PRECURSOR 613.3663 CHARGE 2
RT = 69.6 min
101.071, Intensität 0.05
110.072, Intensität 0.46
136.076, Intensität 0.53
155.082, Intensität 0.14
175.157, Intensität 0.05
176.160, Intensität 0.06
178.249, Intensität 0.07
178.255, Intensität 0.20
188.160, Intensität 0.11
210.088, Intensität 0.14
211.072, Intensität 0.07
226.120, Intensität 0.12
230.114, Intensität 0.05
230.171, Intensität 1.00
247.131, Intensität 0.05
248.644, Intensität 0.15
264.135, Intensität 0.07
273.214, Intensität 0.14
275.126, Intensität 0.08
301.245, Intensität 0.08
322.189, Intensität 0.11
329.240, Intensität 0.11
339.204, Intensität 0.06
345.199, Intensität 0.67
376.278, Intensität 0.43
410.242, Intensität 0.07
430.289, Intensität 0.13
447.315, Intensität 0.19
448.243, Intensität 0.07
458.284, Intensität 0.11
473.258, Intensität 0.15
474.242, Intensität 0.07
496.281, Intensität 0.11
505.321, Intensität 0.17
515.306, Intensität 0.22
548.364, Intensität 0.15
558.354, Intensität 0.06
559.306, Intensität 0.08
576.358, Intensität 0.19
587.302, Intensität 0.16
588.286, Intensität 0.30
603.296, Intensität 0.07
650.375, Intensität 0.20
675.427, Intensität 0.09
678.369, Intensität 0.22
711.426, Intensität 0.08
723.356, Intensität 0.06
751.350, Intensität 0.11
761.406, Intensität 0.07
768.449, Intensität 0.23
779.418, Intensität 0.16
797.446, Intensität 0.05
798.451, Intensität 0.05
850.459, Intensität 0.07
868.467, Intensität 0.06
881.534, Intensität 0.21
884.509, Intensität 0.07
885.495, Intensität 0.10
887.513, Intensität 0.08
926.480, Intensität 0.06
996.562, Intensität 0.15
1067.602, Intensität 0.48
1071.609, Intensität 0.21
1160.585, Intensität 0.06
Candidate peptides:
  (tmt)-DLGYTAK(tmt) - 0.99
Precursor error: +4.9 ppm
Matched intensity: 46%
Cleavages seen: 6 of 6
Protein match: Extracellular solute-binding protein family 3 (Dhaf_4752, B8FYZ5)
Protein's organism: Desulfitobacterium hafniense
Order not shown by the fragments: none
Fragment assignments: 230.171 (tag ion), 345.199 (b1), 136.076 (immonium Y), 376.278 (y1), 768.449 (y5), 515.306 (b3), 678.369 (b4), 881.534 (y6), 650.375 (a4), 447.315 (y2), 779.418 (b5), 548.364 (y3), 430.289 (a2), 458.284 (b2), 711.426 (y4), 850.459 (b6), 761.406 (b5-H2O)

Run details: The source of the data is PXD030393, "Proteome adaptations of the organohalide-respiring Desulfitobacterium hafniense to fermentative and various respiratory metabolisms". The sample under study is from Desulfitobacterium hafniense DCB-2. Enzyme: trypsin. How were the spectra acquired? On Orbitrap Fusion Lumos, using HCD.